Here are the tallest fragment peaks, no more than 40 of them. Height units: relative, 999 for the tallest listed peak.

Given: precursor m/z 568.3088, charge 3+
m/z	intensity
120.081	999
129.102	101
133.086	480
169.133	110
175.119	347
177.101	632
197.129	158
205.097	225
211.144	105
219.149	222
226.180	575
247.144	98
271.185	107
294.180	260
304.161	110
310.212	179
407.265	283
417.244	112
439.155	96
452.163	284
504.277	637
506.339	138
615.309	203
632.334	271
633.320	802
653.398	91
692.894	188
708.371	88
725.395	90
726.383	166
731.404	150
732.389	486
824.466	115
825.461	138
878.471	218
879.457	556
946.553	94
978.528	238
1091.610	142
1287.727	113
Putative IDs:
* GFNPPVLVFVQ(+0.98)SIER, probability 0.99
Calculated mass: 1701.9090 Da
Cleavages seen: 12 of 14
Observed mass: 1701.905 Da
Peak labels:
120.081	999	imm(F)
129.102	101	?
133.086	480	?
169.133	110	int(PV-CO)
175.119	347	y1
177.101	632	a2
197.129	158	int(PV)
205.097	225	b2
211.144	105	?
219.149	222	int(VF-CO)
226.180	575	?
247.144	98	int(VF)
271.185	107	?
294.180	260	int(PPV)
304.161	110	y2
310.212	179	int(PVL)
407.265	283	int(PPVL)
417.244	112	y3
439.155	96	?
452.163	284	?
504.277	637	y4
506.339	138	?
615.309	203	y5-H2O
632.334	271	?
633.320	802	y5
653.398	91	int(PPVLVF)
692.894	188	y12++
708.371	88	b7-NH3
725.395	90	b7
726.383	166	?
731.404	150	?
732.389	486	y6
824.466	115	b8
825.461	138	?
878.471	218	?
879.457	556	y7
946.553	94	?
978.528	238	y8
1091.610	142	y9
1287.727	113	y11

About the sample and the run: The sample was taken from Homo sapiens. Conditions of this sample: run type: fraction series; strain: HEK293; material: cells; dose: 250 µg peptide; fraction: 05. The peptides come from proteins digested with trypsin. Fragmentation method: HCD.